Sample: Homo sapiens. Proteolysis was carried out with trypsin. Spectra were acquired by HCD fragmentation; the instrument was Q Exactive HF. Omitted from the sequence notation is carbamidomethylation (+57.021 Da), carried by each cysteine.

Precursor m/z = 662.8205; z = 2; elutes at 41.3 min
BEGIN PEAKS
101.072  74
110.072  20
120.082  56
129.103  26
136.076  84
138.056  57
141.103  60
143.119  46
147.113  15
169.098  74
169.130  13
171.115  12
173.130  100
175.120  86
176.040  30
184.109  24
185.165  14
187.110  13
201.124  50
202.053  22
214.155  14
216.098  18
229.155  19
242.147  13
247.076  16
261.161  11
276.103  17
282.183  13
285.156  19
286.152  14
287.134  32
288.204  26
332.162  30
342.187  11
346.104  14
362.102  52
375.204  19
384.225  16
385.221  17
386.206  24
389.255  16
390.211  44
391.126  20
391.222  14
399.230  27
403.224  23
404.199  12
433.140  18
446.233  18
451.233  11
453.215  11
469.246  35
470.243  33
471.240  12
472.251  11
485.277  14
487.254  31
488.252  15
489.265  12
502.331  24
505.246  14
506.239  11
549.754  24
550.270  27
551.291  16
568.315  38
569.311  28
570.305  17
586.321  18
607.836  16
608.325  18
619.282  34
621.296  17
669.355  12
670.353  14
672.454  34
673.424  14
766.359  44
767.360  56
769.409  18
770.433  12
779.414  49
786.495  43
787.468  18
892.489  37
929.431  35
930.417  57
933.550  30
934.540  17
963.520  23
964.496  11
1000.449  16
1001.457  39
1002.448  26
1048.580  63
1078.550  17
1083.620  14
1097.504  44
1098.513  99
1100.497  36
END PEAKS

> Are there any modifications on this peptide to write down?
Yes - formylation on the N-terminus and oxidation on M1.

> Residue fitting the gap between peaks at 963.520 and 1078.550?
A difference of 115.030 is observed; it matches aspartate (D), residue mass 115.027.

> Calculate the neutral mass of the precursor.
Result 1323.626 Da; calc: (m/z − 1.00728) × 2.

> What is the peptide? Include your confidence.
[Formyl]-M[Oxidation]ADALDNYVIR, 90%

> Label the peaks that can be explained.
mz,ion
136.076,immonium Y
175.120,y1
176.040,b1
247.076,b2
288.204,y2
362.102,b3
390.211,y6++
433.140,b4
779.414,y6
892.489,y7
963.520,y8
1078.550,y9